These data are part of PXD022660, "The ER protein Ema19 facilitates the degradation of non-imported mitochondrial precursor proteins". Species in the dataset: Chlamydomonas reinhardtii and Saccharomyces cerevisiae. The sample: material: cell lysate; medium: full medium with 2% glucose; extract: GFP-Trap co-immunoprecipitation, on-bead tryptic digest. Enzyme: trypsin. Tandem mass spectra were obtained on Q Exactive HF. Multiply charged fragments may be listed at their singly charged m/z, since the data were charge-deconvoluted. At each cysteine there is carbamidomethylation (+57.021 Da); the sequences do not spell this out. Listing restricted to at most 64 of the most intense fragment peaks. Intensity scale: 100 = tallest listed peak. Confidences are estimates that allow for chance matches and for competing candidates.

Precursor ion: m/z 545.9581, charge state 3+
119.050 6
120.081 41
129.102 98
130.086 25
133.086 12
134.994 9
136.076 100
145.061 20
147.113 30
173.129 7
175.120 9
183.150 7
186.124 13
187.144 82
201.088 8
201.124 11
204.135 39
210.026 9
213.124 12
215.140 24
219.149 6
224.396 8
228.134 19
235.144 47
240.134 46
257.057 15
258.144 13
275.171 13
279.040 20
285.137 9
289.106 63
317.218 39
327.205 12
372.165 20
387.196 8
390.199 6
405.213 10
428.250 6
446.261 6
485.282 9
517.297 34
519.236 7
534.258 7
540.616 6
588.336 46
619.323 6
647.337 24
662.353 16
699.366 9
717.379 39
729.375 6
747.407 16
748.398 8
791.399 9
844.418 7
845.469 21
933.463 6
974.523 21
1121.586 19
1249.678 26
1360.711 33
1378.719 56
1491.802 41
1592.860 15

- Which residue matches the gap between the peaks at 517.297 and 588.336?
  For a gap of 71.039, the match is alanine (A), with residue mass 71.037.

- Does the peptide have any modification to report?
  Yes. To be listed: carbamylation on the N-terminus.

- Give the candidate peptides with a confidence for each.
  - [+43.0058]-TIEKFEKEAAELGK, probability 90%

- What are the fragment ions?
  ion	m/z
y1+	147.113
y2+	204.135
y3+	317.218
y4+	446.261
y5+	517.297
y6+	588.336
y7+	717.379
y8+	845.469
y9+	974.523
y10+	1121.586
y11+	1249.678
y12+	1378.719
y13+	1491.802
b1+	145.061
b2+	258.144
b5+	662.353
b6+	791.399
y1-H2O+	129.102
y1-NH3+	130.086
y2-H2O+	186.124
y4-H2O+	428.250
y7-H2O+	699.366
y12-H2O+	1360.711
b2-H2O+	240.134
b6-H2O++	387.196
int EA	201.088
int EKF	405.213
int EKFE	534.258
imm F	120.081

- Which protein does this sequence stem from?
  Elongation factor 1-alpha (TEF1, P02994, Saccharomyces cerevisiae), residues 38 to 51.

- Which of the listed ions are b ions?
  b1, b2, b5 and b6.

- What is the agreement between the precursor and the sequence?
  Theory gives m/z 545.9578; the error is then +0.6 ppm.